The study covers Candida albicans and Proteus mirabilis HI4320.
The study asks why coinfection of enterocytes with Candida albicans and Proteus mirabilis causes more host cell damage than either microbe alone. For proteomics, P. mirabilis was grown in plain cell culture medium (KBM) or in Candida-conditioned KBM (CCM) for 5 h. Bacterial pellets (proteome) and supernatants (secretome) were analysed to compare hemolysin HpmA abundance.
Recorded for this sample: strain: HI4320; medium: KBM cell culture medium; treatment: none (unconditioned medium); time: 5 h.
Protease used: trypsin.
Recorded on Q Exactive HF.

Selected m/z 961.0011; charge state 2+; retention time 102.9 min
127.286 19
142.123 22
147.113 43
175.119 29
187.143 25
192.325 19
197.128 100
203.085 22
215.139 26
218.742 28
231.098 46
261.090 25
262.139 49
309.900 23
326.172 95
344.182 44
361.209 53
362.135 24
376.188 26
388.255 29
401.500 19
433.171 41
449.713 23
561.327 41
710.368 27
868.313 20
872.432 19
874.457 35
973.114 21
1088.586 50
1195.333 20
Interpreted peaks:
y(1) +K: 147.11
y(2) +D: 262.14
y(3) +V: 361.21
y(5) +SI: 561.33
y(8) +NQA: 874.46
y(10) +TL: 1088.59
b(2) +IT: 215.14
b(3) +E: 344.18
b(2)-H2O: 197.13
b(3)-H2O: 326.17
a(2): 187.14
internal MA: 203.09
internal TE: 231.10
internal EM: 261.09
Candidate: ITEMASSLTLNQASIVDK - 90%
Mods: none
Theoretical neutral mass: 1919.9874 Da
Share of listed intensity explained: 61%
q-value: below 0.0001
Protein: Plasmid-related membrane protein (PMI2454, B4EWS1)
Location: 406-423
Species: Proteus mirabilis
Precursor neutral mass: 1919.988 Da